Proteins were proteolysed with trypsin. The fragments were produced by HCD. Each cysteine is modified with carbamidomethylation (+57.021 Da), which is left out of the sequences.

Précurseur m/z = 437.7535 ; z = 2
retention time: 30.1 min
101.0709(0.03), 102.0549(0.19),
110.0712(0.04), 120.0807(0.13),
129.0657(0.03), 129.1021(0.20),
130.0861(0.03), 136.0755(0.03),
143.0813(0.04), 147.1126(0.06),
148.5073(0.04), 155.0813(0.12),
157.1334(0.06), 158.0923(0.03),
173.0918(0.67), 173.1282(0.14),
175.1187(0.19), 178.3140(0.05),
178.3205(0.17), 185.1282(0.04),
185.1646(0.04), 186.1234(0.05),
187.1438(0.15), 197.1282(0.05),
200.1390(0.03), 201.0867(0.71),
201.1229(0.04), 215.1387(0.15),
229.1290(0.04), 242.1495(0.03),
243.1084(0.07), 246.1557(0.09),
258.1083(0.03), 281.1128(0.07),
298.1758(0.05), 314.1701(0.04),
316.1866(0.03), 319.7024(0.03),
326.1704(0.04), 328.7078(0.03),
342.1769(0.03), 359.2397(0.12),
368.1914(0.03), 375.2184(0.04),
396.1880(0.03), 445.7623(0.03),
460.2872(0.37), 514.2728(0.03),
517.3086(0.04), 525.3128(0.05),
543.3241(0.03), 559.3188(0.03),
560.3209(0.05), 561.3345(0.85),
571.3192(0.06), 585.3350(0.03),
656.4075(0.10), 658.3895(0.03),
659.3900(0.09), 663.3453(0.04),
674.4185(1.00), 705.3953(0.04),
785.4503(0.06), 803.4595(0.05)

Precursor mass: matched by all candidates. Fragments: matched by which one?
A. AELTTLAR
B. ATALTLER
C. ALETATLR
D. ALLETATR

Candidate A, AELTTLAR. b and y ions that find a matching peak: 9 for A, 4 for B, 6 for C and 3 for D.

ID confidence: 0.99
Peaks accounted for:
m/z 102.0549: immonium E
m/z 157.1334: internal LA-CO
m/z 158.0923: y1-NH3
m/z 173.0918: a2
m/z 175.1187: y1
m/z 185.1282: internal LA
m/z 187.1438: internal LT-CO
m/z 197.1282: internal LT-H2O
m/z 201.0867: b2
m/z 215.1387: internal LT
m/z 229.1290: y2-NH3
m/z 246.1557: y2
m/z 298.1758: internal LTT-H2O
m/z 314.1701: b3
m/z 316.1866: internal LTT
m/z 328.7078: y6-H2O++
m/z 359.2397: y3
m/z 460.2872: y4
m/z 543.3241: y5-H2O
m/z 561.3345: y5
m/z 656.4075: y6-H2O
m/z 674.4185: y6
m/z 785.4503: y7-H2O
m/z 803.4595: y7